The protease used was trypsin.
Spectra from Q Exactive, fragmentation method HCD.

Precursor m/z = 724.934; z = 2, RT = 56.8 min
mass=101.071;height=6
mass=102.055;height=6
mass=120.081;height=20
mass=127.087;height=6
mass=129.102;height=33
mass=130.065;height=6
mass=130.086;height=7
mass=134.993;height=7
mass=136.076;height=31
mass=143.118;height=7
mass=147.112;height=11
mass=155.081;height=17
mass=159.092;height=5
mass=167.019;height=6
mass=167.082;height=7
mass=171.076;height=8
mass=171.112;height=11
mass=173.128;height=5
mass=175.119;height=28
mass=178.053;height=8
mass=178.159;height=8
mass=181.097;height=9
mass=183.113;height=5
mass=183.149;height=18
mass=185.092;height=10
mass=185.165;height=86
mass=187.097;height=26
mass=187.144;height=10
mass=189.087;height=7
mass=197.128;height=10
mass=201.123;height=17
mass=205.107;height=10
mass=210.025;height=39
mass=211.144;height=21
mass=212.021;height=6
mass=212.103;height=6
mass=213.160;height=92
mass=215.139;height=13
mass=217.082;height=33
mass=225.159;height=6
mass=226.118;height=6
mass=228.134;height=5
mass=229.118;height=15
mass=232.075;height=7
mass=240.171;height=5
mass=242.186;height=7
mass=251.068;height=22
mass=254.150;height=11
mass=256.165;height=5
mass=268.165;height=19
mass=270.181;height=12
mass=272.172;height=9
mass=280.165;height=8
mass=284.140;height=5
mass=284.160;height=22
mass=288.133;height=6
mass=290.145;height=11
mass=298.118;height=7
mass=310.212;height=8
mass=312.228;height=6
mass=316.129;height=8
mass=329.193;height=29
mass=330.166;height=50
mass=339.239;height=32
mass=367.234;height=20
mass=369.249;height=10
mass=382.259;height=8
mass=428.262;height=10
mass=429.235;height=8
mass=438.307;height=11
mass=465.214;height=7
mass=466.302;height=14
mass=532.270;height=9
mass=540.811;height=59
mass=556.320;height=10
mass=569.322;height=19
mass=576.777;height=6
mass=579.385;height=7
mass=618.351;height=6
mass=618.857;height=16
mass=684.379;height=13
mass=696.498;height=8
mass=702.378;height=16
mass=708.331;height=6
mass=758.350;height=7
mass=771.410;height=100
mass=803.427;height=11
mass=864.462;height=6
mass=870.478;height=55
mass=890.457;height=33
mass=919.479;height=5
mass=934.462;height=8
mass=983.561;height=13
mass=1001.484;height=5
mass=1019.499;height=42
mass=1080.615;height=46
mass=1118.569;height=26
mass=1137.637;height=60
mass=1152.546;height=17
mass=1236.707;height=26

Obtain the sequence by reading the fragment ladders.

The precursor at m/z 724.934 with charge 2+ has a neutral mass of 1447.853 Da.

Reading the y ions from the C-terminus, with water plus a proton (19.018) as the start:
y1 175.119: +156.101 = R
y2 272.172: +97.053 = P
y3 329.193: +57.021 = G
y4 428.262: +99.069 = V
y5 556.320: +128.058 = Q
y6 684.379: +128.059 = Q
y7 771.410: +87.031 = S
y8 870.478: +99.068 = V
y9 983.561: +113.083 = L/I
y10 1080.615: +97.054 = P
y11 1137.637: +57.022 = G
y12 1236.707: +99.070 = V
Mass difference, last y ion to MH+: 212.15 = a gap that may be L/I + V (this step gives no order)

Beginning at a proton (1.007), read the b ions from the N-terminus:
b2 213.160: +212.153 = a gap that may be L/I + V (this step gives no order)
b3 312.228: +99.068 = V
b4 369.249: +57.021 = G
b5 466.302: +97.053 = P
b6 579.385: +113.083 = L/I

Together the steps give [212.153]VGPLVSQQVGPR, with each open stretch written as its mass. L = Leu or Ile.

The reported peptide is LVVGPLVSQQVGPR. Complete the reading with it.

212.153 Da is LV, whose residues add up to 212.152.
The peptide's calculated mass is 1447.851 Da.

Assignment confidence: high
Peak identities:
imm(Q): 101.07
int. GP-28: 127.09
int. GP: 155.08
y(1): 175.12
int. PL-28: 183.15
a(2): 185.17
int. PL: 211.14
b(2): 213.16
int. QV: 228.13
int. VGP: 254.15
int. VVG: 256.17
int. GPL: 268.17
y(2): 272.17
int. PLV: 310.21
b(3): 312.23
y(3): 329.19
int. VGPL: 367.23
b(4): 369.25
y(4): 428.26
a(5): 438.31
b(5): 466.30
y(10)^2: 540.81
y(5): 556.32
y(11)^2: 569.32
b(6): 579.39
y(12)^2: 618.86
y(6): 684.38
y(7): 771.41
y(8): 870.48
y(9): 983.56
y(10): 1080.62
y(11): 1137.64
y(12): 1236.71